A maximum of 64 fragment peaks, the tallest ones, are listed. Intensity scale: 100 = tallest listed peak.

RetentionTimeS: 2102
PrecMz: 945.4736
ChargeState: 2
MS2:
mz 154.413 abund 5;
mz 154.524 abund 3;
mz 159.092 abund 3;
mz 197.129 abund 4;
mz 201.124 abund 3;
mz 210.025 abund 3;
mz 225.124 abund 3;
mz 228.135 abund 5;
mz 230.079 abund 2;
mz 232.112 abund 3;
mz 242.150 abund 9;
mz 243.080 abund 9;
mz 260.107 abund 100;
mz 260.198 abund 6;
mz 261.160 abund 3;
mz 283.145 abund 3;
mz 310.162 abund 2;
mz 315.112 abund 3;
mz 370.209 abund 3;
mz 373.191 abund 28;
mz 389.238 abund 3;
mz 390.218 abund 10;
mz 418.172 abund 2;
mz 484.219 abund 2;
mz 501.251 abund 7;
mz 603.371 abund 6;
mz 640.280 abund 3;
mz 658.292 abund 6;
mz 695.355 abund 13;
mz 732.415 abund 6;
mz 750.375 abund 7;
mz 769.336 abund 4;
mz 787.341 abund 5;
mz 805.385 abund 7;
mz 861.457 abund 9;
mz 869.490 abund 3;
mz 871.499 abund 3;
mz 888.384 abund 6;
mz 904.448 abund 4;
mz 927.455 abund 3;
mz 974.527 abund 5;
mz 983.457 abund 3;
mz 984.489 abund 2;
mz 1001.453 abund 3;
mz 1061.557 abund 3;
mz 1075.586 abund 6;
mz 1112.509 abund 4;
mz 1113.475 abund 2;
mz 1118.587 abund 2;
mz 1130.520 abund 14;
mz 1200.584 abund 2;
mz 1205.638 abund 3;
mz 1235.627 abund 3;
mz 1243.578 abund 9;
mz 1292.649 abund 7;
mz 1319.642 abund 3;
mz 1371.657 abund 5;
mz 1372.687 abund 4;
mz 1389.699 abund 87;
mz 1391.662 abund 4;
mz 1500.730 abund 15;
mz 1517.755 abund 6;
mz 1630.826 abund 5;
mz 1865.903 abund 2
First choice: MQIQPGC(cam)TLEETLEIK - confident
Modified residues: carbamidomethylation on C7; Error: +2.8 ppm; Intensity explained: 69%; Backbone bonds with an ion: 11 of 15; Order not fixed by the main ion series: M1-Q2, T8-L9, T12-L13, I15-K16
Annotated peaks: a2 (232.112); internal QI (242.150); b2-NH3 (243.080); b2 (260.107); y2 (260.198); internal PGC(cam) (315.112); internal QIQ (370.209); b3 (373.191); y3 (389.238); b4-NH3 (484.219); b4 (501.251); y5 (603.371); internal PGC(cam)TLE (658.292); y12 2+ (695.355); y6 (732.415); y13-H2O 2+ (750.375); y7 (861.457); y9 (1075.586); y10 (1235.627); y11 (1292.649); y12-NH3 (1372.687); y12 (1389.699); y13-NH3 (1500.730); y13 (1517.755); y14 (1630.826)

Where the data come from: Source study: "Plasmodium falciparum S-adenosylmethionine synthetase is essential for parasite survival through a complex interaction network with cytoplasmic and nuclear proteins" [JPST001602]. Experimental condition: organism: Plasmodium falciparum; strain: NF54; extract: streptavidin pull-down of biotinylated proteins; method: nanoLC-MS/MS Orbitrap Exploris 480 DDA positive mode. Protein digestion was performed with trypsin. These are HCD spectra.